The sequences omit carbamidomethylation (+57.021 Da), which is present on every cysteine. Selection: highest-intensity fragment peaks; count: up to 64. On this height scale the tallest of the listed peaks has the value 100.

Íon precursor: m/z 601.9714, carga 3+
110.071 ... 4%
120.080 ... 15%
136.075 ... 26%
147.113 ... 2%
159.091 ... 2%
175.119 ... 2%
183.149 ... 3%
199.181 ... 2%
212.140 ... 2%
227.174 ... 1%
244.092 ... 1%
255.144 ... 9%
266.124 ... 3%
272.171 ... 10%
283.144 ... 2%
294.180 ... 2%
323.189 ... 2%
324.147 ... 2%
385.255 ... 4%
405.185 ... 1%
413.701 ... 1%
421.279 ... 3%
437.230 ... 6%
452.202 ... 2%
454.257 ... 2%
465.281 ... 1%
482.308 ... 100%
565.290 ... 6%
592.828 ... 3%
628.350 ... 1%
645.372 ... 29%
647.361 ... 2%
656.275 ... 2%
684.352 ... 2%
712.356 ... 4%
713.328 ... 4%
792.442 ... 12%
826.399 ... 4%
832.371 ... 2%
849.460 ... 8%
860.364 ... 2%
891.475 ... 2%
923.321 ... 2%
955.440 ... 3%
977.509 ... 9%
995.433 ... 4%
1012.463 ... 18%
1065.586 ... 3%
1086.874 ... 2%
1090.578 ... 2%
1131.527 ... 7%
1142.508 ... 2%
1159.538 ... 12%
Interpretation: LWHQFNEGFYPLPR
Match confidence: 99%
Mods: none | Chemical formula: C88H118N22O20 | Theoretical neutral mass: 1802.8893 Da | Mass error: +1.7 ppm | Share of listed intensity explained: 83% | Cleavages seen: 11 of 13
Peak annotations: 110.071 immonium H | 120.080 immonium F | 136.075 immonium Y | 159.091 immonium W | 175.119 y1 | 244.092 internal NE | 255.144 y2-NH3 | 266.124 internal HQ | 272.171 y2 | 323.189 y5++ | 324.147 internal WH | 385.255 y3 | 405.185 b6-NH3++ | 413.701 b6++ | 437.230 b3 | 452.202 internal WHQ | 465.281 y4-NH3 | 482.308 y4 | 565.290 b4 | 628.350 y5-NH3 | 645.372 y5 | 712.356 b5 | 792.442 y6 | 826.399 b6 | 849.460 y7 | 955.440 b7 | 995.433 b8-NH3 | 1012.463 b8 | 1142.508 b9-NH3 | 1159.538 b9

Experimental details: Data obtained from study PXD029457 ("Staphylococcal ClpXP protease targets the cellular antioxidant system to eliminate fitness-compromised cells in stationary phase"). Source species: Staphylococcus aureus. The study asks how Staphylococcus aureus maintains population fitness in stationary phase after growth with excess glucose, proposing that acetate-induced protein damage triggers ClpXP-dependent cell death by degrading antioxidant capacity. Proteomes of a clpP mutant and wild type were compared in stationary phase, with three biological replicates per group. The protease used was trypsin. Recorded on Orbitrap Fusion Lumos.